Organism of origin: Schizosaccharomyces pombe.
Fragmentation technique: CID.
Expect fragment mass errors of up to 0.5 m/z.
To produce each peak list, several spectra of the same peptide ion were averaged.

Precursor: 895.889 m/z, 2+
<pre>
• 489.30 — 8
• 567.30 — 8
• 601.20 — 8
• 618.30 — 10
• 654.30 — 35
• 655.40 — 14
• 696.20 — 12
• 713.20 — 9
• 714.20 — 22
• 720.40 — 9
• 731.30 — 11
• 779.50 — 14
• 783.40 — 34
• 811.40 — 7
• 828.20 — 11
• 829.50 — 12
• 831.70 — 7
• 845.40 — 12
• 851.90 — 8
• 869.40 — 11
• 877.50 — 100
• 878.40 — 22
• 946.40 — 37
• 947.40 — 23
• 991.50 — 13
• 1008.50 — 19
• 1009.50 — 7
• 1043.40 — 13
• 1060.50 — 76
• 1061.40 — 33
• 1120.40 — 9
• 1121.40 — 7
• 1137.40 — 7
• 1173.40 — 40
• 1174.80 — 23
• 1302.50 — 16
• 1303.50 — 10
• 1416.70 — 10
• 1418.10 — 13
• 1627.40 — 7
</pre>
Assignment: DTSANELNYESYQEK, 0.99
Formula: C75H111N19O32 | Intensity explained: 70% | Bond coverage: 8 of 14 | Order not fixed by the main ion series: D1-A4, Y12-K15
Interpreted peaks:
489.30,b(5)
567.30,y(4)
601.20,b(6)-NH3
618.30,b(6)
654.30,y(5)
655.40,y(5) isotope
713.20,b(7)-H2O
714.20,b(7)-NH3
731.30,b(7)
783.40,y(6)
828.20,b(8)-NH3
829.50,y(14)-H2O++
845.40,b(8)
946.40,y(7)
947.40,y(7) isotope
991.50,b(9)-NH3
1008.50,b(9)
1009.50,b(9) isotope
1043.40,y(8)-NH3
1060.50,y(8)
1061.40,y(8) isotope
1120.40,b(10)-NH3
1121.40,b(10)-NH3 isotope
1137.40,b(10)
1173.40,y(9)
1302.50,y(10)
1303.50,y(10) isotope
1416.70,y(11)
1627.40,b(14)-NH3